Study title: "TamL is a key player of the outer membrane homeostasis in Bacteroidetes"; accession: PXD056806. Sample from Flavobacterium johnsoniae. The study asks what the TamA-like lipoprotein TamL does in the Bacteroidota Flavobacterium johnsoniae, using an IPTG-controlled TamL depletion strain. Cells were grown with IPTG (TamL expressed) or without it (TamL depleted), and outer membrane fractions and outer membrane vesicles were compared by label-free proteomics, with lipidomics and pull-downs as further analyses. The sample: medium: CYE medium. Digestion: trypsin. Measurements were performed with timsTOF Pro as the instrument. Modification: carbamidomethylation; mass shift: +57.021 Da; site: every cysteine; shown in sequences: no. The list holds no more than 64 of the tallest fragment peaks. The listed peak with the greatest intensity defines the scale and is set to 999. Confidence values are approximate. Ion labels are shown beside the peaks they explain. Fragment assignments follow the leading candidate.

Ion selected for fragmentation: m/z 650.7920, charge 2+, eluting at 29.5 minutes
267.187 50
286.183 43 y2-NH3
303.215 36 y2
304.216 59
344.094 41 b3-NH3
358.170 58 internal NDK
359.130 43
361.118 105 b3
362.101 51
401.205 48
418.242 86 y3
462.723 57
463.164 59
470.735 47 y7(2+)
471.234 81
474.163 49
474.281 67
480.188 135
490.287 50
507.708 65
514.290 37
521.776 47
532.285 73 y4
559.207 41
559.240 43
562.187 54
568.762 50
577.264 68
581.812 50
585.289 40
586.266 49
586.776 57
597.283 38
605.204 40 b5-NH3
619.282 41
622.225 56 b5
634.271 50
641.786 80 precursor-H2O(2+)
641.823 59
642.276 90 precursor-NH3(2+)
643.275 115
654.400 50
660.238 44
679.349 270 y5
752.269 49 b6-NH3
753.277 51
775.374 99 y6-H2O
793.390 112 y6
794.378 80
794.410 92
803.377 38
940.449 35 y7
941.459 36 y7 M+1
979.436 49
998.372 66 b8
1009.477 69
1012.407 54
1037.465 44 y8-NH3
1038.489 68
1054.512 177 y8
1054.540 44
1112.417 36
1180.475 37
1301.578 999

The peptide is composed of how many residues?
Number of residues: 10.

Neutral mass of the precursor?
Result 1299.569 Da; calc: (m/z − 1.00728) × 2.

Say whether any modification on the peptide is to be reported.
No modification to report.

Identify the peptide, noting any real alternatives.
{"MDNFNFNDKR": "very high"}